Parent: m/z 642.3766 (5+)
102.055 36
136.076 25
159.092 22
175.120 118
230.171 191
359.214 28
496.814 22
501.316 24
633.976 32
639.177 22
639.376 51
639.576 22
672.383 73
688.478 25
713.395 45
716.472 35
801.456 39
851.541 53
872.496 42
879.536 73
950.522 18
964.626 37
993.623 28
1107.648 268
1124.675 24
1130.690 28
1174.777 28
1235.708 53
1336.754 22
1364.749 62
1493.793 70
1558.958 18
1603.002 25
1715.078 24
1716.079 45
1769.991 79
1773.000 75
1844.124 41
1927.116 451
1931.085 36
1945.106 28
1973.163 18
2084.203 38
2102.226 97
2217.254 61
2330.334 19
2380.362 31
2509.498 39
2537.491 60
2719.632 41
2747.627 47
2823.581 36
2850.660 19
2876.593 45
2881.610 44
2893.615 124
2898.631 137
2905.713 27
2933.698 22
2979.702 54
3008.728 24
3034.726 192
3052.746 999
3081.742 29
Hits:
- [TMT6plex]-EK[TMT6plex]YIDQEELNK[TMT6plex]TK[TMT6plex]PIWTR, probability 99%
Modifications: a TMT 6/10/11-plex tag on the N-terminus, a TMT 6/10/11-plex tag on K2, a TMT 6/10/11-plex tag on K11 and a TMT 6/10/11-plex tag on K13
Precursor error: -0.3 ppm
Intensity explained: 29%
Backbone bonds with an ion: 11 of 17
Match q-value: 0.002
Residues whose order the peaks leave open: L9-K11, T12-K13, P14-T17
Peaks accounted for: y1 175.12; y5 672.38; y7 1130.69; y10 1715.08; y11 1844.12; y12 1973.16; b1 359.21; b2 716.47; b3 879.54; b4++ 496.81; b5 1107.65; b6 1235.71; b7 1364.75; b8 1493.79; y13-NH3 2084.20; a2 688.48; a3 851.54; a7 1336.75; immonium E 102.06; immonium Y 136.08; immonium W 159.09; intact tag 230.17; y10 isotope 1716.08

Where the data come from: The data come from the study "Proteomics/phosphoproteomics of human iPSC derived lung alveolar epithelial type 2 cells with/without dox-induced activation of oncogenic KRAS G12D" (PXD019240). organism=Homo sapiens. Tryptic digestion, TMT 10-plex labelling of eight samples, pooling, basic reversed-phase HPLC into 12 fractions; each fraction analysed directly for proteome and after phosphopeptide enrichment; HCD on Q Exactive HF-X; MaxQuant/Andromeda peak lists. Sample conditions: strain: iPSC line with NKX2-1 GFP and SFTPC tdTomato reporters; material: iPSC-derived alveolar epithelial type 2 cells; genotype: doxycycline-inducible KRAS G12D in AAVS1; extract: whole proteome; tmt mix: doxycycline vs vehicle. Digestion was done with trypsin. The instrument was Q Exactive HF-X. Fragments with a clear isotope pattern were recalculated as singly charged ions.